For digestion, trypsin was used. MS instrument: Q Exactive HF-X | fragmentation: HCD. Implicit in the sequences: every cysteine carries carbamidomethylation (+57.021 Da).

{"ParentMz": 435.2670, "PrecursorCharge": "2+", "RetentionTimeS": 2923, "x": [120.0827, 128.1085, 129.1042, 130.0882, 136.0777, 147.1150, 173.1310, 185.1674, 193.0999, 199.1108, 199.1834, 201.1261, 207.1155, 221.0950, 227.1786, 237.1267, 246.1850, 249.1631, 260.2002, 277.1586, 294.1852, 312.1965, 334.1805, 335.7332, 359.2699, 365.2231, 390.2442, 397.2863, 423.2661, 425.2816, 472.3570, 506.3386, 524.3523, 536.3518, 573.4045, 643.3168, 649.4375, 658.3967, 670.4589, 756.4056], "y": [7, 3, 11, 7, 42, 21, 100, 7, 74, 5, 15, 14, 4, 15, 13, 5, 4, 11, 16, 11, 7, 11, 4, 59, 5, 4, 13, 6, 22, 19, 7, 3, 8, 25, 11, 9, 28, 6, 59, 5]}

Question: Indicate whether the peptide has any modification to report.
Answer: Negative.

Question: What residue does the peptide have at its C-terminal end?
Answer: Lysine (K).

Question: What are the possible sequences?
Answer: GYIIYLK [98%]

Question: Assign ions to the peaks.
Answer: 129.1042 -> y1-H2O | 130.0882 -> y1-NH3 | 136.0777 -> Y immonium | 147.1150 -> y1 | 193.0999 -> a2 | 221.0950 -> b2 | 260.2002 -> y2 | 334.1805 -> b3 | 390.2442 -> int YII | 423.2661 -> y3 | 536.3518 -> y4 | 649.4375 -> y5

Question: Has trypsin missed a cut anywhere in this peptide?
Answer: None.